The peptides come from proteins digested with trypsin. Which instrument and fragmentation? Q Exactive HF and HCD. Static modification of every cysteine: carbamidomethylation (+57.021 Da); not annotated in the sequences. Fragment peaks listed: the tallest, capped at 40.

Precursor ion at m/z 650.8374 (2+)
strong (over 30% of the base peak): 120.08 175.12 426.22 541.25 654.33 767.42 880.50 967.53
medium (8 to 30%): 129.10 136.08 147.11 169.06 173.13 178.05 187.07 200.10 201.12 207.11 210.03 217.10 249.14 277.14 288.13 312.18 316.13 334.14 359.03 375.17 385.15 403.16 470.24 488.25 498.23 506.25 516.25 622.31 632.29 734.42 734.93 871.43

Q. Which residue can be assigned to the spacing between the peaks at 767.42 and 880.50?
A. Peak-to-peak difference 113.08; matches leucine or isoleucine (L/I), residue mass 113.08.

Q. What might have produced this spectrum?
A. EGFSLLIDNHR
Est. probability: 99%

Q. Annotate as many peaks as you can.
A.
175.12,y(1) +R
312.18,y(2) +H
426.22,y(3) +N
541.25,y(4) +D
654.33,y(5) +I
767.42,y(6) +L
880.50,y(7) +L
967.53,y(8) +S
187.07,b(2) +EG
334.14,b(3) +F
169.06,b(2)-H2O
316.13,b(3)-H2O
403.16,b(4)-H2O
516.25,b(5)-H2O
173.13,int. SL-CO
201.12,int. SL
120.08,imm F

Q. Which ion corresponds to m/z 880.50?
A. m/z 880.50 is identified as y(7), representing the last 7 residues (LLIDNHR), charge 1+.

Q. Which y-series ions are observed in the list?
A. y1, y2, y3, y4, y5, y6, y7 and y8.

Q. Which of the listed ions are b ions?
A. b2 and b3.

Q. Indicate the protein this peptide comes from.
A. Zona pellucida sperm-binding protein 2 (ZP2, Q05996), residues 205 to 215.